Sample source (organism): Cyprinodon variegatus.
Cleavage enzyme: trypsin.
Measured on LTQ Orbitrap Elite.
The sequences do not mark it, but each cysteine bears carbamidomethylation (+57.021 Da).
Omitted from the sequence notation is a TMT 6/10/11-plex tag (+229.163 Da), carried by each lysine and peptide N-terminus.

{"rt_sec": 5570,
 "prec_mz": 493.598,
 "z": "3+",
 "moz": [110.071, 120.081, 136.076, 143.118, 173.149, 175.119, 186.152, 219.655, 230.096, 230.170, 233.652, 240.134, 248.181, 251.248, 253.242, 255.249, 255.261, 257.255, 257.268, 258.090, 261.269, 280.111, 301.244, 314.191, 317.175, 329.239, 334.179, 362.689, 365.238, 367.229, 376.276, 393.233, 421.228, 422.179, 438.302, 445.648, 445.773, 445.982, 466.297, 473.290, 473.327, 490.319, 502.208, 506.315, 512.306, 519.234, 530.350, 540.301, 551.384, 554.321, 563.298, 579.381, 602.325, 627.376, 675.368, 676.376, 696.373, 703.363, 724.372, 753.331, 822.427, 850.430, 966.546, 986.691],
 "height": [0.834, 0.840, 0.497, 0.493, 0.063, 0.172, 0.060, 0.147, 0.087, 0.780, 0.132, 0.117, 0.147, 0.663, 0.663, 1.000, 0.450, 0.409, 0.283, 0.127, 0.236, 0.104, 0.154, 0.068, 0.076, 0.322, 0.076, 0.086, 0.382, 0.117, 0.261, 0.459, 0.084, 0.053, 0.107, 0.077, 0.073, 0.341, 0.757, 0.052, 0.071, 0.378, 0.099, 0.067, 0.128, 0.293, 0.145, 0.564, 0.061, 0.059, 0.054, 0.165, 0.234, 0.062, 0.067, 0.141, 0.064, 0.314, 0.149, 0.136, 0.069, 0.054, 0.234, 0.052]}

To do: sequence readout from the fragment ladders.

Taking the precursor at m/z 493.598 with its charge of 3+, we get a neutral mass of 1477.772 Da.

The y-ion series, read from the C-terminus, with a start of 19.018 (water plus a proton):
y1 175.119: +156.101 = R
y3 422.179: +247.060 = a gap that could be C(+57.02) + S
y4 519.234: +97.055 = P
y6 753.331: +234.097 = a gap that could be A + Y, or F + S, or H + P
Intact peptide (MH+) less the final y ion: 725.45 = a stretch of undetermined residues

b-ion series, N-terminus onward, starting at 1.007 (a proton):
b1 329.239: +328.232 = V with the terminal +229.16
b2 466.297: +137.058 = H
b3 579.381: +113.084 = L/I

Between the cleavages of b 579.381 and y 753.331, by the precursor mass: 147.07 = F

The steps fix VHLF<gap 234.097>P<gap 247.060>R, where a mass stands for residues that they leave open. Any L could be I.

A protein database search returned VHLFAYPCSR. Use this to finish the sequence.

The gap of 234.097 is AY, calculated 234.100.
The gap of 247.060 is C(+57.02)S, calculated 247.063.
The whole peptide comes to 1477.770 Da, against 1477.772 measured.

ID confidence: 99%
Fragment ions: y1 175.119, y3 422.179, y4 519.234, y6 753.331, b1 329.239, b2 466.297, b2^2 233.652, b3 579.381, y4-17 502.208, a1 301.244, a2 438.302, a3 551.384, immonium H 110.071, immonium F 120.081, immonium Y 136.076, intact tag 230.170